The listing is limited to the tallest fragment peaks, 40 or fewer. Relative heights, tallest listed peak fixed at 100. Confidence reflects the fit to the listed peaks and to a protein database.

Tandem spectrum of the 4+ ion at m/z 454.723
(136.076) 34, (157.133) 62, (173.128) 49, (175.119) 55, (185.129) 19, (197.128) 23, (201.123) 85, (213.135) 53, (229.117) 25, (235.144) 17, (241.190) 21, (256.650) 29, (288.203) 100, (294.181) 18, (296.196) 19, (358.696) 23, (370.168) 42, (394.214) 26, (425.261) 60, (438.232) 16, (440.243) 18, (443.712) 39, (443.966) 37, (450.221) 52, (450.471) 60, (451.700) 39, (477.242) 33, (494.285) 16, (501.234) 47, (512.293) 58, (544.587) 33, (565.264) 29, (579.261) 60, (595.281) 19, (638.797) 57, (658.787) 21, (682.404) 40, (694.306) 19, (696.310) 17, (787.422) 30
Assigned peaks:
m/z 136.076: imm Y
m/z 157.133: a2
m/z 173.128: internal-LS-CO
m/z 175.119: y1
m/z 185.129: b2
m/z 201.123: internal-LS
m/z 213.135: y3^2
m/z 256.650: y4^2
m/z 288.203: y2
m/z 358.696: y6^2
m/z 394.214: y7^2
m/z 425.261: y3
m/z 450.221: precursor-H2O^4
m/z 450.471: precursor-NH3^4
m/z 494.285: y4-H2O
m/z 512.293: y4
m/z 544.587: y15^3
m/z 787.422: y7
Sequence: ALSIDAGTYVAGFSHLR plus a calcium ion in place of two protons (+37.947 Da), site not determined
Reliability: low

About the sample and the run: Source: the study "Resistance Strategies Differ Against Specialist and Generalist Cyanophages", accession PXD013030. The sample: organism: Synechococcus; treatment: uninfected. Protease used: trypsin. Fragment spectra were generated by HCD and measured on Q Exactive.